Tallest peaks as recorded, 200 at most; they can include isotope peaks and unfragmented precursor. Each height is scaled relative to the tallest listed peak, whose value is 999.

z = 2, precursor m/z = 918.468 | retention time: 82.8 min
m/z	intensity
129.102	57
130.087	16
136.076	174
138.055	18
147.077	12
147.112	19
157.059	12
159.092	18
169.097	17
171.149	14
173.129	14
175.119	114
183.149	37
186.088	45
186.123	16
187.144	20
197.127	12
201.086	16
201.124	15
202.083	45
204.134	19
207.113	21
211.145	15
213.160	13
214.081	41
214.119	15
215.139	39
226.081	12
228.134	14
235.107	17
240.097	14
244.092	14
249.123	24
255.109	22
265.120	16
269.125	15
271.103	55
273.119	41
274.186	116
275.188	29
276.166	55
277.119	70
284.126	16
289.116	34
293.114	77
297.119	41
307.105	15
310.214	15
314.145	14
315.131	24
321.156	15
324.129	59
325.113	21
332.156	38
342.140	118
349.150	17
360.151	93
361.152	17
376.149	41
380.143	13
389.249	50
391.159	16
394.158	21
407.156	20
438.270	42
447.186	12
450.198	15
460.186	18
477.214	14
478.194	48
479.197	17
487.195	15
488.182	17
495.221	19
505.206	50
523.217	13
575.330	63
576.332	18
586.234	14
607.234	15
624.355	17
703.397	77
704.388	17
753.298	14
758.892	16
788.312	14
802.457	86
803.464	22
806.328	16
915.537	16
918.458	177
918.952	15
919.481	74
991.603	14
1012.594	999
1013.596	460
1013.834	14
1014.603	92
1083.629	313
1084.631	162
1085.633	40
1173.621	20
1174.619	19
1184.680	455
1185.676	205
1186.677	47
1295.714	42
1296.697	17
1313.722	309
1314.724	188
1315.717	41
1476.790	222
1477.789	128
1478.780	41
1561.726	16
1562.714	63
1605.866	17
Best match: SSGGAYETAPIVQWLTR
Confidence: near certain
Chemical formula: C82H126N22O26
Explained intensity: 78%
Measured neutral mass: 1834.921 Da
Termini: one end was not made by the enzyme
Order not shown by the fragments: S1-G4, V12-Q13
What each peak is:
imm(Y): 136.076
a(2): 147.077
b(2)-H2O: 157.059
imm(W): 159.092
int(AP): 169.097
y(1): 175.119
int(PI-CO): 183.149
int(GGA): 186.088
int(LT-CO): 187.144
int(LT-H2O): 197.127
int(SGG): 202.083
int(AY-CO): 207.113
int(PI): 211.145
int(IV): 213.160
b(3)-H2O: 214.081
int(LT): 215.139
int(VQ): 228.134
int(AY): 235.107
int(YE-CO): 265.120
b(4)-H2O: 271.103
int(SGGA): 273.119
y(2): 276.166
b(4): 289.116
int(YE): 293.114
int(PIV): 310.214
a(5): 332.156
b(5)-H2O: 342.140
int(GGAY): 349.150
b(5): 360.151
b(5) isotope: 361.152
int(YET-H2O): 376.149
y(3): 389.249
int(YET): 394.158
int(PIVQ): 438.270
a(6): 495.221
b(6)-H2O: 505.206
b(6): 523.217
y(4): 575.330
y(4) isotope: 576.332
b(8): 753.298
y(6): 802.457
y(6) isotope: 803.464
b(9)-H2O: 806.328
y(7): 915.537
y(8): 1012.594
y(8) isotope: 1013.596
y(8) 2nd isotope: 1014.603
y(9): 1083.629
y(9) isotope: 1084.631
y(9) 2nd isotope: 1085.633
y(10): 1184.680
y(10) isotope: 1185.676
y(10) 2nd isotope: 1186.677
y(11)-H2O: 1295.714
y(11)-NH3: 1296.697
y(11): 1313.722
y(11) isotope: 1314.724
y(11) 2nd isotope: 1315.717
y(12): 1476.790
y(12) isotope: 1477.789
y(12) 2nd isotope: 1478.780

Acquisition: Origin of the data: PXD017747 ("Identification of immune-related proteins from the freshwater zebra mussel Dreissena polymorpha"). Sample: Dreissena polymorpha. The enzyme used for digestion was trypsin. Acquisition instrument: Q Exactive HF.